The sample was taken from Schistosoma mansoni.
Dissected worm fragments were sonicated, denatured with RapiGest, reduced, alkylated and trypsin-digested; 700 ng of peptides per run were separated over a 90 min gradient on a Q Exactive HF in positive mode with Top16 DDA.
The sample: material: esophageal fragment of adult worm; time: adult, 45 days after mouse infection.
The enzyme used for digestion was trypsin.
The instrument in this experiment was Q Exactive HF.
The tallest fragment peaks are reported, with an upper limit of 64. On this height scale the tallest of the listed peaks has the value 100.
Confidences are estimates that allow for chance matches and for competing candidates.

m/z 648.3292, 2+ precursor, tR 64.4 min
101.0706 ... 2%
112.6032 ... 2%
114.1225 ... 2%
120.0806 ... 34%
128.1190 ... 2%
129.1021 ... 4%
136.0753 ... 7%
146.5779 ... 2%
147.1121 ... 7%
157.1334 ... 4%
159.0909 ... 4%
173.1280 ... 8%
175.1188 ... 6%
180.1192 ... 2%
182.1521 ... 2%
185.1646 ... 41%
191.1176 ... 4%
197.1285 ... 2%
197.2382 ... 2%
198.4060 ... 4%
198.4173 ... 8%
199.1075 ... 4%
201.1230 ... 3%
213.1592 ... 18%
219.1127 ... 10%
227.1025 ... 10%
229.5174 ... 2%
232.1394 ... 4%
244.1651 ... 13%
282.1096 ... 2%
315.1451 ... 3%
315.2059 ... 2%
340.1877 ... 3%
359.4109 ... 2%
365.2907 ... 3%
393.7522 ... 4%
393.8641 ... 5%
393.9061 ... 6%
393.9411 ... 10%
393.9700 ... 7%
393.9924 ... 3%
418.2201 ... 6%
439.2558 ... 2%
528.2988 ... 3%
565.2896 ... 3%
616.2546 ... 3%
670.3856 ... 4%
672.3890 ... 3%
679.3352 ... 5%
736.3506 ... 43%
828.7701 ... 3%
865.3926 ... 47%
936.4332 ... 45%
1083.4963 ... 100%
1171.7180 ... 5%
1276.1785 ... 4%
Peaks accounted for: {"immonium F": 120.0806, "immonium W": 159.0909, "y1": 175.1188, "a2": 185.1646, "int. FA-CO": 191.1176, "b2": 213.1592, "int. FA": 219.1127, "y2": 232.1394, "y3": 418.2201, "y4": 565.2896, "y5": 679.3352, "y6": 736.3506, "y7": 865.3926, "y8": 936.4332, "y9": 1083.4963}
Best match: VIFAEGNFWGR
Confidence: confident
Close rivals: nothing close
Modified residues: none | Formula: C62H86N16O15 | Calculated mass: 1294.6459 Da | Error: -1.5 ppm | Explained intensity: 69% | Backbone bonds with an ion: 9 of 10